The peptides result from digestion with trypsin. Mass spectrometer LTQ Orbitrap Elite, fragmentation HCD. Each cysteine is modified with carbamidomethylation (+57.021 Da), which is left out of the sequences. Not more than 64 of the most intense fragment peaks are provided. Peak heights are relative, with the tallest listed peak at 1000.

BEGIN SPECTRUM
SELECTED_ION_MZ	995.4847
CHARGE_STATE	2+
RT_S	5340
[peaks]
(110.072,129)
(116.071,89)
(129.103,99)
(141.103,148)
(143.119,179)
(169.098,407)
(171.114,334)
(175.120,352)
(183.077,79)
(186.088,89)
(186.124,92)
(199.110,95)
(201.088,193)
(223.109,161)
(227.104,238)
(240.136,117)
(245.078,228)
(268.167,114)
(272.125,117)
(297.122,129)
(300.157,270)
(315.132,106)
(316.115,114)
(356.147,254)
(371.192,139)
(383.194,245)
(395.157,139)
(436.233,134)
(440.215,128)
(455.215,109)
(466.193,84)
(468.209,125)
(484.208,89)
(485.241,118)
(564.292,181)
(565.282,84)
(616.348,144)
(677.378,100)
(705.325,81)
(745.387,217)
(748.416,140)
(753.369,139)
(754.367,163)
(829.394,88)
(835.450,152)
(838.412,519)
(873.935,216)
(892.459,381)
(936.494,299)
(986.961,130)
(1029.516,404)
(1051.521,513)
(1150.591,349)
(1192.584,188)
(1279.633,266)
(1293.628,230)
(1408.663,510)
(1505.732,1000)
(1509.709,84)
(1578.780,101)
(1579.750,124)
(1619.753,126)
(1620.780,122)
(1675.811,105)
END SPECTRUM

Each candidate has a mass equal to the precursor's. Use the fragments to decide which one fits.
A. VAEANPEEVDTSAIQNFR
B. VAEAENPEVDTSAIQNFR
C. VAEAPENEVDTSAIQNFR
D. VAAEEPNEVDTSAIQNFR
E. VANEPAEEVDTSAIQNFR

VAEANPEEVDTSAIQNFR, candidate A. Matched b and y ions per candidate: 16 for A, 14 for B, 14 for C, 13 for D and 12 for E.

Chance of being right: 0.99
Ion assignments:
  143.119 a2+
  171.114 b2+
  175.120 y1+
  183.077 internal AE-H2O
  186.088 internal AN
  199.110 internal PE-CO
  201.088 internal AE
  227.104 internal PE
  272.125 internal AEA
  297.122 internal EAN-H2O
  300.157 b3+
  315.132 internal EAN
  356.147 internal PEE
  371.192 b4+
  436.233 y3+
  455.215 internal PEEV
  468.209 b5-NH3+
  485.241 b5+
  564.292 y4+
  677.378 y5+
  748.416 y6+
  753.369 y13++
  835.450 y7+
  936.494 y8+
  1051.521 y9+
  1150.591 y10+
  1279.633 y11+
  1505.732 y13+